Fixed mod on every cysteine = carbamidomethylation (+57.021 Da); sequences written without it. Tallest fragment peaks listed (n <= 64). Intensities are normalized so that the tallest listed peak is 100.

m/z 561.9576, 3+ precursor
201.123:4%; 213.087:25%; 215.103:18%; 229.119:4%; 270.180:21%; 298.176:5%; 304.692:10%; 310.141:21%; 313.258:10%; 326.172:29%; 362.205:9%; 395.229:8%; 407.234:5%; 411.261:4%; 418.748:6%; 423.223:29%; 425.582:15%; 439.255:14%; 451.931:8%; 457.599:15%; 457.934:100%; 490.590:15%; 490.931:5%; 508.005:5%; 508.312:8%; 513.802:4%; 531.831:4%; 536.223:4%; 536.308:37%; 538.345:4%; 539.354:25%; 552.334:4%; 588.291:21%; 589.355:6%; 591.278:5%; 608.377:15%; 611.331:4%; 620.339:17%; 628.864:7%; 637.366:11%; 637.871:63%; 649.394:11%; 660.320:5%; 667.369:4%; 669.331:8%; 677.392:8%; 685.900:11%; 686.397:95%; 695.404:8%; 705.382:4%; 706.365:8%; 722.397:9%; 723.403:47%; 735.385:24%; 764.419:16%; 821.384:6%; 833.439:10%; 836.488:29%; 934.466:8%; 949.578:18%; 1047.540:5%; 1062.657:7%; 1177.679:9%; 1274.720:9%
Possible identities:
* DVPPDILLDS[+79.9663]PER[+6.0201]K[+4.0251]	0.99
Modified residues: phosphorylation on S10, a heavy SILAC label on R13 and a SILAC label on K14
Chemical formula: C64[13C]6H113[2H]4N18O27P
Mass error: -0.9 ppm
Cleavages seen: 6 of 13
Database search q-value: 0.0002
Protein match: Nipped-B-like protein (NIPBL, Q6KC79)
Residues: 309-322
Observed mass: 1682.851 Da
Residues whose order the peaks leave open: D1-V2, P3-I6, D9-S10, P11-E12, R13-K14
Peak identities: 201.123 [internal-DI-CO], 213.087 [internal-PD], 215.103 [b2], 229.119 [internal-DI], 270.180 [y4^2+], 304.692 [y5-H3PO4^2+], 310.141 [internal-PPD], 313.258 [y2], 326.172 [internal-PDI], 362.205 [y6-H3PO4^2+], 418.748 [y7-H3PO4^2+], 423.223 [internal-PPDI], 439.255 [internal-PDIL], 490.590 [y12^3+], 531.831 [y9-H3PO4^2+], 536.308 [internal-PPDIL], 539.354 [y4], 608.377 [y5-H3PO4], 637.871 [y11-H3PO4^2+], 649.394 [internal-PPDILL], 667.369 [internal-PDILLD], 686.397 [y12-H3PO4^2+], 723.403 [y6-H3PO4], 735.385 [y12^2+], 821.384 [y6], 836.488 [y7-H3PO4], 934.466 [y7], 949.578 [y8-H3PO4], 1047.540 [y8], 1062.657 [y9-H3PO4], 1177.679 [y10-H3PO4], 1274.720 [y11-H3PO4]

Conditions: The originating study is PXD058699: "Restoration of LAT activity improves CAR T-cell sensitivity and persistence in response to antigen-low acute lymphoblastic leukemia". The sample comes from Homo sapiens. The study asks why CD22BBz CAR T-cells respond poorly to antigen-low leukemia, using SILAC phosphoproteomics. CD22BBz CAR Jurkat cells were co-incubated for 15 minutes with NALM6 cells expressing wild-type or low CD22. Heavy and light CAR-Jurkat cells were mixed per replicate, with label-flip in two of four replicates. The sample: strain: Jurkat (CD22BBz CAR clone) co-incubated with NALM6; material: cells; time: 15 min co-incubation; extract: phosphopeptides (TiO2 and Fe-NTA enrichment); fraction: high pH fraction 5. Digestion was done with trypsin. Spectra were recorded on Q Exactive HF-X using HCD fragmentation.